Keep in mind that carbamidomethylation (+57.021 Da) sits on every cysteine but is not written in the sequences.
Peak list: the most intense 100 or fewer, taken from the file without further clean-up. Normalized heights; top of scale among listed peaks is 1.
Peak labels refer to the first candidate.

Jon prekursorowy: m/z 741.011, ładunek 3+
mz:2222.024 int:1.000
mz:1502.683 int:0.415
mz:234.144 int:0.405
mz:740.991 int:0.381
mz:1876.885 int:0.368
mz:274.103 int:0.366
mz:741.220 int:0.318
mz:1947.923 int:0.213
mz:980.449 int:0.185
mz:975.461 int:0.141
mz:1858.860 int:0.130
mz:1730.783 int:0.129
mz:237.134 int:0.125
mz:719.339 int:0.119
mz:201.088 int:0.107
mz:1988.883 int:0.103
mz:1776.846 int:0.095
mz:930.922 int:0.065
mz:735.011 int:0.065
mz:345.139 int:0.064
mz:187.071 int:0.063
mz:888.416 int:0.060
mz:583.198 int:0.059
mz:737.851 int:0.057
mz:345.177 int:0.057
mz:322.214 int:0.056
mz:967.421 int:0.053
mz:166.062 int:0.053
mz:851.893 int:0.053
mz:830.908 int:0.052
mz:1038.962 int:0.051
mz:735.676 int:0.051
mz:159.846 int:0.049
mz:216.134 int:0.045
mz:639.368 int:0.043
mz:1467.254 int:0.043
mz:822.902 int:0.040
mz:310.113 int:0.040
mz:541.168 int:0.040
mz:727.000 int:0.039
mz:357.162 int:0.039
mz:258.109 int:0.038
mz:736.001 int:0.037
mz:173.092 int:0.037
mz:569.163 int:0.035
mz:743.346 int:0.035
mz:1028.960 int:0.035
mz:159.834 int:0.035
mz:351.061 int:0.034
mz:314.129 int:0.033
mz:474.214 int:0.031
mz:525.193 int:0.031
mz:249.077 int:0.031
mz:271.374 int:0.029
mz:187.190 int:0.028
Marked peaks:
234.14 → y(2)
719.34 → y(6)
967.42 → y(8)
830.91 → y(15)²⁺
888.42 → y(16)²⁺
1876.89 → y(17)
1947.92 → y(18)
274.10 → b(3)
345.14 → b(4)
1502.68 → b(15)
1730.78 → b(17)
216.13 → y(2)-H2O
345.18 → y(3)-H2O
173.09 → y(3)-H2O²⁺
474.21 → y(4)-NH3
1028.96 → b(20)-H2O²⁺
735.01 → parent-H2O³⁺
187.07 → int(GE)
201.09 → int(EA)
258.11 → int(QE)
357.16 → int(PMQ)
First choice: SGEATDGARPQALPEPMQESK with a sodium ion in place of a proton (+21.982 Da); the site is not settled
Confidence: uncertain, 40%
Measured neutral mass: 2220.011 Da

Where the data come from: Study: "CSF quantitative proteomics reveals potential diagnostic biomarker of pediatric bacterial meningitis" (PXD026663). The sample under study is from Homo sapiens. Sample details: material: cerebrospinal fluid. Digest: trypsin. The experiment used Q Exactive as its mass spectrometer. Where isotope peaks gave a fragment's charge, it was converted to its singly charged m/z.